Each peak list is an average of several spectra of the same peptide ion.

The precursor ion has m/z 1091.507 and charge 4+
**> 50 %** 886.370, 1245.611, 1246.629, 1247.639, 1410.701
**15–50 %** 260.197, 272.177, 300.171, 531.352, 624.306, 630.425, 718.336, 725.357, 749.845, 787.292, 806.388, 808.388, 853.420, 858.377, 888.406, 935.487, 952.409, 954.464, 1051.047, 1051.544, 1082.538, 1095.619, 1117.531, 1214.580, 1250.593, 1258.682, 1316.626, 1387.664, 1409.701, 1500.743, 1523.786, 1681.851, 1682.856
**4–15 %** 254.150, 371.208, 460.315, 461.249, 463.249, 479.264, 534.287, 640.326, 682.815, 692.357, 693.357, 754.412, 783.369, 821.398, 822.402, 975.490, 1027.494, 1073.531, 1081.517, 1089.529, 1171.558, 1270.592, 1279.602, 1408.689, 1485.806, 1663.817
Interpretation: FDGNTDHVPPGLNAEELESYNDYDNANLYNDHVVASLIK 90%
Chemical formula: C191H280N50O68
Calculated monoisotopic mass: 4361.9989 Da
Cleavages seen: 14 of 38
Residues whose order the peaks leave open: F1-H7, P9-L12, E15-E18, S19-Y20, N21-A26, N27-L28, N30-V33, S36-L37, I38-K39
Fragment annotation: 260.197 = y2 | 460.315 = y4 | 479.264 = internal PPGLN | 531.352 = y5 | 630.425 = y6 | 682.815 = b13(2+) | 718.336 = b14(2+) | 787.292 = b7 | 858.377 = a8 | 886.370 = b8 | 1089.529 = y19(2+) | 1095.619 = y10 | 1214.580 = y21(2+) | 1250.593 = b12 | 1258.682 = y11 | 1270.592 = y22-NH3(2+) | 1485.806 = y13

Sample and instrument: The sample was taken from Escherichia coli. The method of fragmentation was HCD.